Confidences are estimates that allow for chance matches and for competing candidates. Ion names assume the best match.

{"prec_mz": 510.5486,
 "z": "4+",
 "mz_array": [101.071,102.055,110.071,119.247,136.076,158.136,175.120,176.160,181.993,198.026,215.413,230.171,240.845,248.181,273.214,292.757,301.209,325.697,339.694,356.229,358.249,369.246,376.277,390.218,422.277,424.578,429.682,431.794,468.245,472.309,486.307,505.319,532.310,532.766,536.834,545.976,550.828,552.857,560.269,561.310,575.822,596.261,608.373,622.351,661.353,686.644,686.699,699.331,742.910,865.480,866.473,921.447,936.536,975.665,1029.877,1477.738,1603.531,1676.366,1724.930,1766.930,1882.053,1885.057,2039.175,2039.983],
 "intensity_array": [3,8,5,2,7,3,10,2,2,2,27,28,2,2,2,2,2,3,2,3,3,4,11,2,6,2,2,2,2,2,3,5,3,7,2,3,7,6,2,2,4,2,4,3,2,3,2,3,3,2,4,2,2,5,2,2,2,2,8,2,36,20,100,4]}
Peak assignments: 376.277 [y1+ +K[TMT6plex]] | 505.319 [y2+ +E] | 431.794 [y3++ +K[TMT6plex]] | 975.665 [y4+ +L] | 552.857 [y5++ +E] | 339.694 [b3++ +[TMT6plex]-RYE] | 468.245 [b5++ +EQ] | 532.766 [b6++ +E] | 608.373 [y6-NH3++] | 532.310 [b2-NH3+] | 661.353 [b3-NH3+] | 2039.175 [prec+] | 101.071 [imm(Q)] | 102.055 [imm(E)] | 136.076 [imm(Y)] | 230.171 [whole tag]
Top hit: [TMT6plex]-RYEEQELK[TMT6plex]EK[TMT6plex], fairly confident, 90%
Monoisotopic mass: 2038.1667 Da | Share of listed intensity explained: 47% | Bonds covered: 6 of 9 | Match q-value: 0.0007 | From protein: Zinc finger CCCH domain-containing protein 13 (ZC3H13, Q5T200) | Order not fixed by the main ion series: R1-E3, E4-Q5

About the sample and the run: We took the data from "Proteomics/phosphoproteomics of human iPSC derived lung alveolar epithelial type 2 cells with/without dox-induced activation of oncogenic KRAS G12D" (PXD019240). Organism of origin: Homo sapiens. Conditions of this sample: strain: iPSC line with NKX2-1 GFP and SFTPC tdTomato reporters; material: iPSC-derived alveolar epithelial type 2 cells; genotype: doxycycline-inducible KRAS G12D in AAVS1; extract: whole proteome; tmt mix: doxycycline vs vehicle. The peptides result from digestion with trypsin. Spectra were acquired on Q Exactive HF-X. Fragment m/z values are singly charged equivalents where a charge could be assigned, and as recorded otherwise.